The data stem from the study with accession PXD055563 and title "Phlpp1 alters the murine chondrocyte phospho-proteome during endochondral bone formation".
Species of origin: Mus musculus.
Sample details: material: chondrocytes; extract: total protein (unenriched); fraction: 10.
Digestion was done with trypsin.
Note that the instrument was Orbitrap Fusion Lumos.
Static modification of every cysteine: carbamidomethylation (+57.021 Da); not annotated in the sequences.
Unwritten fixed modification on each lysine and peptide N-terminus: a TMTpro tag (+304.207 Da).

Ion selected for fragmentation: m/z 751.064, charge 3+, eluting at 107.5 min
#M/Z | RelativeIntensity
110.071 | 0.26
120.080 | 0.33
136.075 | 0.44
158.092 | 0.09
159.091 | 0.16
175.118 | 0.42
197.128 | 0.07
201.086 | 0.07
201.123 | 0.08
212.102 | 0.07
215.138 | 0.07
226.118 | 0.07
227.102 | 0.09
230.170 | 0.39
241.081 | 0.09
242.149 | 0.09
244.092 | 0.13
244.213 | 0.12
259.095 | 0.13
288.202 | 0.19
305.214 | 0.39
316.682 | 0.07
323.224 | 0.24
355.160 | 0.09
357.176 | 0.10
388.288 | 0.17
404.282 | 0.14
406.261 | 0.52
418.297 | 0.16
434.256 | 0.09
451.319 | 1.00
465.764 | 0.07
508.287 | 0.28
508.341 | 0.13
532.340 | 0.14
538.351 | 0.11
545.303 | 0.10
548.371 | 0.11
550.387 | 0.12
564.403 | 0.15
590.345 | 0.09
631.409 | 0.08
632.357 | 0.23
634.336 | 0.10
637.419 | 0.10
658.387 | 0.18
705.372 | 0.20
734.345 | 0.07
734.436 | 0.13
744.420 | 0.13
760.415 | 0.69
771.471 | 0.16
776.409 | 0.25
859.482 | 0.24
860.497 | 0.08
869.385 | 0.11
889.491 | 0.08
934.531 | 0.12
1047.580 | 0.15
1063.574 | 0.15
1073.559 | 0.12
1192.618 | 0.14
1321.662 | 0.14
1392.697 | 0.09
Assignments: 136.075 is immonium Y, 158.092 is y1-NH3, 175.118 is y1, 288.202 is y2, 305.214 is intact tag, 355.160 is int. PEQ, 357.176 is int. EQV, 406.261 is b1, 545.303 is y4, 632.357 is b3, 658.387 is y5, 760.415 is b4, 771.471 is y6, 859.482 is b5, 934.531 is y7, 1063.574 is y8, 1192.618 is y9, 1321.662 is y10, 1392.697 is y11
Putative peptide: TPEQVAEEEYLLQELR
Probability correct: 99%
Modified residues: only the fixed ones | Formula: C93[13C]7H160N22[15N]2O34 | Calculated mass: 2250.1704 Da | Explained intensity: 39% | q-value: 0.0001 | Measured neutral mass: 2250.170 Da | Residues the ladder does not order: P2-E3, Q13-E14